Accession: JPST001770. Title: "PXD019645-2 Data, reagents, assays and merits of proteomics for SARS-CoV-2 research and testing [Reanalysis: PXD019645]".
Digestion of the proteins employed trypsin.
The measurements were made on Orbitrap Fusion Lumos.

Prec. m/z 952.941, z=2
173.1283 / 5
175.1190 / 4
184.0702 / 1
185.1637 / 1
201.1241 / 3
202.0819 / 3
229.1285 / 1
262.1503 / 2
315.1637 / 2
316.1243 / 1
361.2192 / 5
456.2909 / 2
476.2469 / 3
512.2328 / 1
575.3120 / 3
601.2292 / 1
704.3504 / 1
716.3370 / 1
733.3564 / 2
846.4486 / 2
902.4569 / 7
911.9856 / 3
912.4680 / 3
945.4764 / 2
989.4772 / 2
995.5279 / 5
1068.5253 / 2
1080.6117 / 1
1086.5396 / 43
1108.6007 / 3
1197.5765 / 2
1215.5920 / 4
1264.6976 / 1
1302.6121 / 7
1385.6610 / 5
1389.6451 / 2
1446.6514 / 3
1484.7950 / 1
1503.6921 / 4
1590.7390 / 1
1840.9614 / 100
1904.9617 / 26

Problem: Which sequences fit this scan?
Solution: TVNSGGSSEPSPTEVDVSR
Match confidence: 99%
Other possibilities: none close

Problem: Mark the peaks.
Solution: a2 173.13, y1 175.12, int. SGG-H2O 184.07, b2 201.12, int. SGG 202.08, y2 262.15, b3 315.16, int. NSGG 316.12, y3 361.22, y4 476.25, int. PSPTE 512.23, y5 575.31, y6 704.35, y8 902.46, y9 989.48, y10-H2O 1068.53, y10 1086.54, y11-H2O 1197.58, y11 1215.59, y12 1302.61, y13 1389.65, y14 1446.65, y15 1503.69, y16 1590.74

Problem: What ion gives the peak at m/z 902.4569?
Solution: m/z 902.4569 corresponds to y8, i.e. the last 8 residues (PTEVDVSR), charge 1+.

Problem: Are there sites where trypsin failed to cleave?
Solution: Zero.

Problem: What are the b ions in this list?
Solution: b2 and b3.

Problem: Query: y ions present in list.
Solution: y1, y2, y3, y4, y5, y6, y8, y9, y10, y11, y12, y13, y14, y15 and y16.